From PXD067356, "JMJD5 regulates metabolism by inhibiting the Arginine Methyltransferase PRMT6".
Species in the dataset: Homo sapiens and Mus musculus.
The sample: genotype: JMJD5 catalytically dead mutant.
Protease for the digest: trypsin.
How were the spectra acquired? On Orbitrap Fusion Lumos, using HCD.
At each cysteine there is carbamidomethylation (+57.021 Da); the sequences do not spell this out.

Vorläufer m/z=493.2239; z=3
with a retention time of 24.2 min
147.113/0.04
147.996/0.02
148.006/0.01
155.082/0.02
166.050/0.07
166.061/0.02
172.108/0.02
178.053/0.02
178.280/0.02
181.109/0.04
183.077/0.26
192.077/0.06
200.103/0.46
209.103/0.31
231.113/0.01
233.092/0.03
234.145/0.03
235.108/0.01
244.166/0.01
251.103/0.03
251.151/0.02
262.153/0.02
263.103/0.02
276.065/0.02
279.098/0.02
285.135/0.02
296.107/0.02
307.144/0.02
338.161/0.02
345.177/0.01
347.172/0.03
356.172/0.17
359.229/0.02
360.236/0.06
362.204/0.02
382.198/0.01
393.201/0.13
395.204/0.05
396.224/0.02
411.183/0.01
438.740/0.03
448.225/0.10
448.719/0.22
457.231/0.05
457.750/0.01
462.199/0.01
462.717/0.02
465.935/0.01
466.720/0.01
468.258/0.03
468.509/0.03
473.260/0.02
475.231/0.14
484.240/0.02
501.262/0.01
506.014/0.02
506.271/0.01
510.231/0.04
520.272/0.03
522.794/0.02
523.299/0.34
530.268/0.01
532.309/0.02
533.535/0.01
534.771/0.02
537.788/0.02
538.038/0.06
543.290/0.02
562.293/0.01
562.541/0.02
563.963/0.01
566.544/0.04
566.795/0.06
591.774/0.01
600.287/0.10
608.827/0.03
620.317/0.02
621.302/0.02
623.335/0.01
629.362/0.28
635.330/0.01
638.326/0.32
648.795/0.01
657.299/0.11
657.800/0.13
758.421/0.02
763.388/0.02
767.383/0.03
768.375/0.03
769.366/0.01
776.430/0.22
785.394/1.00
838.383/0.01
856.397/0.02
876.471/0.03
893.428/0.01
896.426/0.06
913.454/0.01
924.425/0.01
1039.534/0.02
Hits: {"YDCYLQRATCK": "90%"}
Molecular formula: C62H96N18O20S2
Theoretical neutral mass: 1476.6490 Da
Precursor error: +0.6 ppm
Matched intensity: 9%
Cleavages seen: 8 of 10
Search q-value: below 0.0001
Residues the ladder does not order: R7-T9
Matched peaks: {"y1": 147.113, "y2": 307.144, "y5": 635.330, "y6": 763.388, "y6++": 382.198, "y7": 876.471, "y7++": 438.740, "y8": 1039.534, "y8++": 520.272, "y9++": 600.287, "y10++": 657.800, "b2": 279.098, "y4-NH3": 462.199, "y4-H2O++": 231.113, "y9-NH3++": 591.774, "y10-H2O++": 648.795, "a2": 251.103}